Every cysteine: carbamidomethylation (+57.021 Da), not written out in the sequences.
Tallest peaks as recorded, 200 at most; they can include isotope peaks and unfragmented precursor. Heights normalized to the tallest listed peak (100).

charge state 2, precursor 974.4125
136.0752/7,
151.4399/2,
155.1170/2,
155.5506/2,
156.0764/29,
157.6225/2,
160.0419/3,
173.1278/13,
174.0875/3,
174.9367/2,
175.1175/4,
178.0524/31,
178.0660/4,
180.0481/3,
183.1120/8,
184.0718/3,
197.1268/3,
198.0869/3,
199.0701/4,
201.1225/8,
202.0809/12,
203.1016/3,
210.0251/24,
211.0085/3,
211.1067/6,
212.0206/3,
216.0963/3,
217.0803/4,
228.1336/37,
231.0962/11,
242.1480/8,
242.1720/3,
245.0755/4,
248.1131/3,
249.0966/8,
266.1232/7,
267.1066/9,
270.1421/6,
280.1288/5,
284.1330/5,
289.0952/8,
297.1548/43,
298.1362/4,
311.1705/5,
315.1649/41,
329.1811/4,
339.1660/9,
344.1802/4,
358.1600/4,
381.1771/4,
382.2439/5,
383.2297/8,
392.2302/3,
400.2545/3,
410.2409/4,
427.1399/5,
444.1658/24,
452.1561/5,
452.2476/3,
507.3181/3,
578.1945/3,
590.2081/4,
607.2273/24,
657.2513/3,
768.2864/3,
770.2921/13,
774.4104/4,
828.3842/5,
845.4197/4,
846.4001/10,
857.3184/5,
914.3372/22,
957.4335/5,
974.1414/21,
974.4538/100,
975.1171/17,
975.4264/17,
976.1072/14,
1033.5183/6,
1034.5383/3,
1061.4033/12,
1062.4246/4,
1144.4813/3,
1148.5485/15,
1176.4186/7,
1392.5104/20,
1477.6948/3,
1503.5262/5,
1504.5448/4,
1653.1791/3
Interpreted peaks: 136.0752 (immonium Y), 156.0764 (y1), 173.1278 (internal-SL-CO), 174.0875 (internal-NS-CO), 183.1120 (internal-SL-H2O), 184.0718 (internal-NS-H2O), 198.0869 (internal-QS-H2O), 199.0701 (internal-SE-H2O), 201.1225 (internal-SL), 202.0809 (internal-NS), 211.1067 (b2-NH3), 216.0963 (internal-QS), 217.0803 (internal-SE), 228.1336 (b2), 242.1480 (internal-LQ), 245.0755 (internal-ED), 266.1232 (y2-H2O), 267.1066 (y2-NH3), 284.1330 (y2), 289.0952 (internal-CQ), 297.1548 (b3-H2O), 298.1362 (b3-NH3), 311.1705 (internal-SLQ-H2O), 315.1649 (b3), 329.1811 (internal-SLQ), 410.2409 (b4-H2O), 427.1399 (y3-NH3), 444.1658 (y3), 452.1561 (internal-YCQ), 590.2081 (y4-NH3), 607.2273 (y4), 770.2921 (y5), 857.3184 (y6), 914.3372 (y7), 1061.4033 (y8), 1176.4186 (y9), 1392.5104 (y11), 1503.5262 (y12-NH3)
Proposed peptide: INSLQSEDFGSYYCQH (99%)
Mods: only the fixed ones
Monoisotopic mass: 1946.8105 Da
Precursor error: -0.0 ppm
Cleavages seen: 12 of 15
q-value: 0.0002

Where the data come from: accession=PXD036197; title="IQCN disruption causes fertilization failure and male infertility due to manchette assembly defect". Species of origin: Mus musculus. The study examines how loss of the IQ-motif protein IQCN causes sperm head defects and fertilization failure. Calmodulin was immunoprecipitated from testes of wild-type and Iqcn knockout mice (two per group) and co-precipitated proteins were quantified label-free by LC-MS to find calmodulin-binding proteins altered by IQCN loss. Recorded for this sample: strain: C57BL/6J; material: testis; time: 8 weeks of age; extract: calmodulin immunoprecipitation eluate. Protease for the digest: trypsin. MS used: Q Exactive HF. Multiply charged fragments may be listed at their singly charged m/z, since the data were charge-deconvoluted.